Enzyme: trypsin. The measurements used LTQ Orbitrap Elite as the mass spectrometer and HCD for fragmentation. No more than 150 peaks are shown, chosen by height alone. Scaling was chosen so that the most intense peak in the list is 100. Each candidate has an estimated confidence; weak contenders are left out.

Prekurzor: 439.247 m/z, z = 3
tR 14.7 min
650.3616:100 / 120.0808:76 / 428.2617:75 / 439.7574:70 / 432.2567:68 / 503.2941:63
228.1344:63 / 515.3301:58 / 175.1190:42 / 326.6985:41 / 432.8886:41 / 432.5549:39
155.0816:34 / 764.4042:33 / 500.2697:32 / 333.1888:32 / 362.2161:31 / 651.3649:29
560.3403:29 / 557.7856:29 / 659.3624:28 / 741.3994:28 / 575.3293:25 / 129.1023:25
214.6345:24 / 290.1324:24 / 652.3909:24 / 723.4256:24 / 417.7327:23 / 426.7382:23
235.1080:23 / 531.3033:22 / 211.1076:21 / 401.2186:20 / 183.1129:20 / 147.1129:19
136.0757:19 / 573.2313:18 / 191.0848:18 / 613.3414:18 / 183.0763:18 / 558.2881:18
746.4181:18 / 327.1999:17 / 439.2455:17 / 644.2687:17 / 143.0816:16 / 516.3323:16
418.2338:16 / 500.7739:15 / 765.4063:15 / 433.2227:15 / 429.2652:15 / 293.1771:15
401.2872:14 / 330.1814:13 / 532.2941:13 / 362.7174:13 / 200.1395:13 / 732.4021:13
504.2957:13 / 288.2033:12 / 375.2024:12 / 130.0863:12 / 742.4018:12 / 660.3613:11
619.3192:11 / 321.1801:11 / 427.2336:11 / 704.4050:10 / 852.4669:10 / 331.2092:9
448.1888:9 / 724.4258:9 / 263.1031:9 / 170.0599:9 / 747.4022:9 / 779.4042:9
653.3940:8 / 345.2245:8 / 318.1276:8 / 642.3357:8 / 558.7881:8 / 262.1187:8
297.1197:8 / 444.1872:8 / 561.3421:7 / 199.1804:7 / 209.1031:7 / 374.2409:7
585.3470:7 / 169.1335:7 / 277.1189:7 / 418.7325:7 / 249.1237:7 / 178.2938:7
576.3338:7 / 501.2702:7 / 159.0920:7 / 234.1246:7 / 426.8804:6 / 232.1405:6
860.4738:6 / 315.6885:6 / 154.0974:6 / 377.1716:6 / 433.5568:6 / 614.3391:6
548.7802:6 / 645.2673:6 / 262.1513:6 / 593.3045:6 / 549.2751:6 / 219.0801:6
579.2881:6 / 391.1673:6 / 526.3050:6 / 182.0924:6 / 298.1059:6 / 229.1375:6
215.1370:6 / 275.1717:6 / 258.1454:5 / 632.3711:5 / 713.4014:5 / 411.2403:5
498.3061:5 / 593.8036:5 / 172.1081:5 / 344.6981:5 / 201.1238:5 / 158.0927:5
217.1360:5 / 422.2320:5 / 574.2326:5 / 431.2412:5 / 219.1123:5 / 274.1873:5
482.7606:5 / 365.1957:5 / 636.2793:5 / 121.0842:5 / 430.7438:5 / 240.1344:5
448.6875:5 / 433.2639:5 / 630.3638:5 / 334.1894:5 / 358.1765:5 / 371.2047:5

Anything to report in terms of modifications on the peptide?
Modifications to report: none.

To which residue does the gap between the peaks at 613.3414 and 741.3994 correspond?
The match is glutamine (Q): gap 128.0580, residue mass 128.0586.

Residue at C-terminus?
It is arginine (R).

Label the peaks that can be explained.
m/z 120.0808: immonium F
m/z 121.0842: immonium F M+1
m/z 158.0927: y1-NH3
m/z 175.1190: y1
m/z 214.6345: y4++
m/z 215.1370: y4++ M+1
m/z 232.1405: y2
m/z 331.2092: y3
m/z 371.2047: b7++
m/z 428.2617: y4
m/z 429.2652: y4 M+1
m/z 439.2455: precursor+++
m/z 575.3293: y5
m/z 576.3338: y5 M+1
m/z 585.3470: a6
m/z 613.3414: b6
m/z 614.3391: b6 M+1
m/z 713.4014: a7
m/z 741.3994: b7
m/z 742.4018: b7 M+1

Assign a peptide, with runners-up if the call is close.
SQRAGLQFPVGR [secure]
Probable co-eluting peptide: QADFEAHNILR, 3+, precursor 438.56. Ions: y2 288.2033, y3 401.2872, y4 515.3301, y5 652.3909, y6 723.4256, y7 852.4669